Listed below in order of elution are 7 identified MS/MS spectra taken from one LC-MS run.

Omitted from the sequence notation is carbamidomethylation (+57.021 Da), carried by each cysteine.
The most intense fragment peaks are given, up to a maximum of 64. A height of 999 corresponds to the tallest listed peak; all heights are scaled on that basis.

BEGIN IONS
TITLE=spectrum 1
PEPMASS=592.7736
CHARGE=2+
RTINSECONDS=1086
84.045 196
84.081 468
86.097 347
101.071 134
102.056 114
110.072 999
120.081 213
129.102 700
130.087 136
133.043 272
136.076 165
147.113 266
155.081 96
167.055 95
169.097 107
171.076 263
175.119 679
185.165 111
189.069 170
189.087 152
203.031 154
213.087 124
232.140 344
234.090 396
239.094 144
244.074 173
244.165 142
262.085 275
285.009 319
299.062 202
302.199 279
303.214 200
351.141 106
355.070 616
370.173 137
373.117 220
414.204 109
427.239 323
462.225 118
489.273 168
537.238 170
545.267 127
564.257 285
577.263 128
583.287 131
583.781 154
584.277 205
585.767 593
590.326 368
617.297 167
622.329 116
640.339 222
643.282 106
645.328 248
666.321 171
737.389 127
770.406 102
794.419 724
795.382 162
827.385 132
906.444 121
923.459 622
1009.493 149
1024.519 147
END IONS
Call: CTEGFTADRK 99%
Mods: only the fixed ones
Share of listed intensity explained: 38%
Bonds covered: 8 of 9
Observed mass: 1183.533 Da
Fragment ions: 147.113 (y1), 303.214 (y2), 489.273 (y4), 590.326 (y5), 737.389 (y6), 794.419 (y7), 923.459 (y8), 462.225 (y8^2+), 1024.519 (y9), 262.085 (b2), 129.102 (y1-18), 130.087 (y1-17), 906.444 (y8-17), 244.074 (b2-18), 373.117 (b3-18), 133.043 (a1), 234.090 (a2), 84.045 (imm. E-18), 84.081 (imm. K-17), 102.056 (imm. E), 120.081 (imm. F)

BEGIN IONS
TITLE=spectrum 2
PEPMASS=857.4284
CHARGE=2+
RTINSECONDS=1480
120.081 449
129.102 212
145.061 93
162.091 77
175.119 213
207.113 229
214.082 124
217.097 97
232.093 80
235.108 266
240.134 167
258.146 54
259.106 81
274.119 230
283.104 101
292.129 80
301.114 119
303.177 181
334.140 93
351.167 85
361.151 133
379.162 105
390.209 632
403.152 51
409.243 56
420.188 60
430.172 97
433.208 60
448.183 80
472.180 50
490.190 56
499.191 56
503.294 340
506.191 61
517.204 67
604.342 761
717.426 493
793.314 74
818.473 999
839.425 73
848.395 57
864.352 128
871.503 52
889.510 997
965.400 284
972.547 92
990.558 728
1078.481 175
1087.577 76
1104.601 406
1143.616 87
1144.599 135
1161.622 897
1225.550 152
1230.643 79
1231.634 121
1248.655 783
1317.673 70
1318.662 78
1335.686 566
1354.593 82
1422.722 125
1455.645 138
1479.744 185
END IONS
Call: FSGSSSGNTATLTISGAR 99%
Mods: none
Share of listed intensity explained: 83%
Bonds covered: 15 of 17
Protein match: Ig-like domain-containing protein (A0A452SX96)
Observed mass: 1712.842 Da
Fragment ions: 175.119 (y1), 303.177 (y3), 390.209 (y4), 503.294 (y5), 604.342 (y6), 717.426 (y7), 818.473 (y8), 889.510 (y9), 990.558 (y10), 1104.601 (y11), 1161.622 (y12), 1248.655 (y13), 1335.686 (y14), 1422.722 (y15), 1479.744 (y16), 235.108 (b2), 292.129 (b3), 379.162 (b4), 871.503 (y9-18), 972.547 (y10-18), 1087.577 (y11-17), 1143.616 (y12-18), 1144.599 (y12-17), 1230.643 (y13-18), 1231.634 (y13-17), 1317.673 (y14-18), 1318.662 (y14-17), 217.097 (b2-18), 274.119 (b3-18), 361.151 (b4-18), 448.183 (b5-18), 207.113 (a2), 351.167 (a4), 145.061 (int(SG)), 214.082 (int(SGS-18)), 232.093 (int(SGS)), 240.134 (int(ISG-18)), 258.146 (int(ISG)), 259.106 (int(SGN)), 120.081 (imm. F)

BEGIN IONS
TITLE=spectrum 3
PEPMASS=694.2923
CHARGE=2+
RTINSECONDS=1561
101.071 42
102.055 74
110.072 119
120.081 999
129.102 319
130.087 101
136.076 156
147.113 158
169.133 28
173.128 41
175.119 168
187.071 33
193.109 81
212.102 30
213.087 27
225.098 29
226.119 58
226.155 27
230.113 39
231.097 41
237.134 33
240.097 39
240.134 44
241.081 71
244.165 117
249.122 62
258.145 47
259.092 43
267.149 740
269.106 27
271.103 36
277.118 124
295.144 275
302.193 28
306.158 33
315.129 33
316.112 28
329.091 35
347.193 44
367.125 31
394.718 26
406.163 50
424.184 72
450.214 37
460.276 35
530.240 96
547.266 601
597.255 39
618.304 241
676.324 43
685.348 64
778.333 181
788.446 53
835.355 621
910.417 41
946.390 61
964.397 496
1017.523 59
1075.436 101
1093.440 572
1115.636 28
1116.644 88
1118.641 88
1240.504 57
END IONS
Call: FFEEGCAPGSMR 99%
Mods: only the fixed ones
Share of listed intensity explained: 72%
Bonds covered: 10 of 11
Observed mass: 1386.570 Da
Fragment ions: 175.119 (y1), 306.158 (y2), 450.214 (y4), 547.266 (y5), 618.304 (y6), 778.333 (y7), 835.355 (y8), 964.397 (y9), 1093.440 (y10), 1240.504 (y11), 295.144 (b2), 424.184 (b3), 530.240 (y5-17), 946.390 (y9-18), 1075.436 (y10-18), 267.149 (a2), 187.071 (int(EG)), 226.119 (int(APG)), 231.097 (int(EE-28)), 241.081 (int(EE-18)), 249.122 (int(FE-28)), 259.092 (int(EE)), 277.118 (int(FE)), 316.112 (int(EEG)), 406.163 (int(FEE)), 102.055 (imm. E), 120.081 (imm. F)

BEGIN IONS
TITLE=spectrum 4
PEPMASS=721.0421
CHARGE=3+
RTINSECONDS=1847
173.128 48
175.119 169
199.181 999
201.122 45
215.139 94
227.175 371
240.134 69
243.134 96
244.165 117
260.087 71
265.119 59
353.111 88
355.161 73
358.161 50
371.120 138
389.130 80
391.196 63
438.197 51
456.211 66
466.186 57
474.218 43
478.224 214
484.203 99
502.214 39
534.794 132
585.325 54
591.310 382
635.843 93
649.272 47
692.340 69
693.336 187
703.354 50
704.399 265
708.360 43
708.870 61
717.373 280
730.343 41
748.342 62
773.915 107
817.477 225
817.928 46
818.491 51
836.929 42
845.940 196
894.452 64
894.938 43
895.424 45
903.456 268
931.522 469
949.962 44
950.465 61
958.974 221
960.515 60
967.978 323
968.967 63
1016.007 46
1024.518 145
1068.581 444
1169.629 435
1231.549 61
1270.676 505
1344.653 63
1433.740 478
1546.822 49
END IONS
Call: ILEDGSIYTTHNLILSSER 99%
Mods: none
Share of listed intensity explained: 80%
Bonds covered: 16 of 18
Observed mass: 2160.104 Da
Fragment ions: 175.119 (y1), 391.196 (y3), 478.224 (y4), 591.310 (y5), 704.399 (y6), 817.477 (y7), 931.522 (y8), 1068.581 (y9), 534.794 (y9^2+), 1169.629 (y10), 1270.676 (y11), 635.843 (y11^2+), 1433.740 (y12), 717.373 (y12^2+), 1546.822 (y13), 773.915 (y13^2+), 845.940 (y15^2+), 903.456 (y16^2+), 967.978 (y17^2+), 1024.518 (y18^2+), 227.175 (b2), 1344.653 (b12), 836.929 (y15-18^2+), 894.452 (y16-18^2+), 894.938 (y16-17^2+), 958.974 (y17-18^2+), 1016.007 (y18-17^2+), 199.181 (a2), 173.128 (int(SI-28)), 201.122 (int(SI)), 215.139 (int(LE-28)), 243.134 (int(LE)), 260.087 (int(DGS)), 265.119 (int(YT)), 358.161 (int(LED)), 389.130 (int(EDGS))

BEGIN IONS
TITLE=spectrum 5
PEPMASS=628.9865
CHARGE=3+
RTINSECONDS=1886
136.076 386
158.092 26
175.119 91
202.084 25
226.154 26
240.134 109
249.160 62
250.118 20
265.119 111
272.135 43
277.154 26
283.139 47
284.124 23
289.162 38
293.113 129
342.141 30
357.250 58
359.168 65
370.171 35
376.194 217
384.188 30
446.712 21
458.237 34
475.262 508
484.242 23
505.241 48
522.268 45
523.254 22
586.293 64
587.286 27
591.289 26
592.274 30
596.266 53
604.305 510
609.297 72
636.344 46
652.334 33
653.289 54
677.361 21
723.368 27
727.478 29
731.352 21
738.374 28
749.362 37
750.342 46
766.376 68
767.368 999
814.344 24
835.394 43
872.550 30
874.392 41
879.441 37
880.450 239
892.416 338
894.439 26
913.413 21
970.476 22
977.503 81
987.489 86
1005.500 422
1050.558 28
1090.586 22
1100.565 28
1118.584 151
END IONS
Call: (pyro)-QKPGQSPEGLIYEVSNR 99%
Mods: cyclisation to pyroglutamate on the N-terminus
Share of listed intensity explained: 90%
Bonds covered: 12 of 16
Protein match: Ig-like domain-containing protein (A0A452TS39)
Observed mass: 1883.938 Da
Fragment ions: 175.119 (y1), 289.162 (y2), 376.194 (y3), 475.262 (y4), 604.305 (y5), 767.368 (y6), 384.188 (y6^2+), 880.450 (y7), 1050.558 (y9), 240.134 (b2), 522.268 (b5), 609.297 (b6), 835.394 (b8), 892.416 (b9), 446.712 (b9^2+), 1005.500 (b10), 1118.584 (b11), 158.092 (y1-17), 272.135 (y2-17), 359.168 (y3-17), 458.237 (y4-17), 586.293 (y5-18), 749.362 (y6-18), 750.342 (y6-17), 766.376 (y14-17^2+), 505.241 (b5-17), 591.289 (b6-18), 592.274 (b6-17), 987.489 (b10-18), 1100.565 (b11-18), 977.503 (a10), 1090.586 (a11), 202.084 (int(SN)), 226.154 (int(KP)), 249.160 (int(IY-28)), 265.119 (int(YE-28)), 277.154 (int(IY)), 283.139 (int(PGQ)), 284.124 (int(PEG)), 293.113 (int(YE)), 370.171 (int(PGQS)), 596.266 (int(PGQSPE)), 136.076 (imm. Y)

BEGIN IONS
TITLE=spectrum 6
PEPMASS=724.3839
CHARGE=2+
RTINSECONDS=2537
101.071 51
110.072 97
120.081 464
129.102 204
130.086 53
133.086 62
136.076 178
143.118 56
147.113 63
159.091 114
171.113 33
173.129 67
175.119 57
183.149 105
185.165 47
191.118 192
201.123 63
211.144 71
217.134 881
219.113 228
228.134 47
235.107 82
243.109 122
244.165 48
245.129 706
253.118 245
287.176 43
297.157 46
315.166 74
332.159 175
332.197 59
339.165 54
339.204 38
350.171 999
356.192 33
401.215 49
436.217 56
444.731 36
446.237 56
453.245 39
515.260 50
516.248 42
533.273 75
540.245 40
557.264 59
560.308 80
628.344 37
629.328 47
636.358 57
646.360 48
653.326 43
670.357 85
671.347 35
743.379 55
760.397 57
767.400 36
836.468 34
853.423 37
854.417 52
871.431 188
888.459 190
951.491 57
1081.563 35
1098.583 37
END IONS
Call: AFLNSLNQPLPFS 99%
Mods: none
Share of listed intensity explained: 78%
Bonds covered: 9 of 12
Protein match: Alpha-hemoglobin-stabilizing protein (AHSP, A0A452R912)
Observed mass: 1446.753 Da
Fragment ions: 253.118 (y2), 350.171 (y3), 560.308 (y5), 219.113 (b2), 332.197 (b3), 446.237 (b4), 533.273 (b5), 646.360 (b6), 760.397 (b7), 888.459 (b8), 235.107 (y2-18), 332.159 (y3-18), 670.357 (y6-18), 671.347 (y6-17), 515.260 (b5-18), 516.248 (b5-17), 628.344 (b6-18), 629.328 (b6-17), 743.379 (b7-17), 871.431 (b8-17), 1081.563 (b10-17), 191.118 (a2), 173.129 (int(SL-28)), 183.149 (int(PL-28)), 201.123 (int(SL)), 211.144 (int(PL)), 217.134 (int(PF-28)), 228.134 (int(LN)), 243.109 (int(NQ)), 245.129 (int(PF)), 297.157 (int(LNS-18)), 315.166 (int(LNS)), 339.204 (int(QPL)), 356.192 (int(LNQ)), 453.245 (int(LNQP)), 101.071 (imm. Q), 120.081 (imm. F)

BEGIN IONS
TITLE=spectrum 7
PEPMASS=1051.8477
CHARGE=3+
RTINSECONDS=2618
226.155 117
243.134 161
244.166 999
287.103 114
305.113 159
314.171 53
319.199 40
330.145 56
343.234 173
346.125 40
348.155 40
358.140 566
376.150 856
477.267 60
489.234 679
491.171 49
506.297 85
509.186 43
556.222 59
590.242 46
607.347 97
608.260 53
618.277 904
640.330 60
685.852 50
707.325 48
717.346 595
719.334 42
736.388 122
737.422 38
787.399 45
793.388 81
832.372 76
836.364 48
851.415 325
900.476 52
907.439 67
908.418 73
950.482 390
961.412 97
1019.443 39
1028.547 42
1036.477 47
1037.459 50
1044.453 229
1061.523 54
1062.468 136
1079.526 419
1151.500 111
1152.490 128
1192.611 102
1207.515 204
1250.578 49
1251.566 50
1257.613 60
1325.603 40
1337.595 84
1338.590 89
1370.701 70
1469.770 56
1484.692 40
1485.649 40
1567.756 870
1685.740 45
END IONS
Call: KDPEGLFLQDNIVAEFSVDENGQMSATAK 90%
Mods: none
Share of listed intensity explained: 11%
Bonds covered: 15 of 28
Observed mass: 3152.521 Da
Fragment ions: 319.199 (y3), 477.267 (y5), 793.388 (y8), 907.439 (y9), 1036.477 (y10), 1151.500 (y11), 1250.578 (y12), 1337.595 (y13), 640.330 (b6), 787.399 (b7), 900.476 (b8), 1028.547 (b9), 1257.613 (b11), 1370.701 (b12), 685.852 (b12^2+), 1469.770 (b13), 719.334 (y7-17), 1019.443 (y10-17), 1338.590 (y13 iso1)

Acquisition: The biological source of the sample is Ursus arctos arctos. The sample: material: blood plasma (EDTA); extract: 50K MWCO filter permeate. Proteolytic enzyme: trypsin. Acquisition details: instrument Q Exactive HF, fragmentation HCD.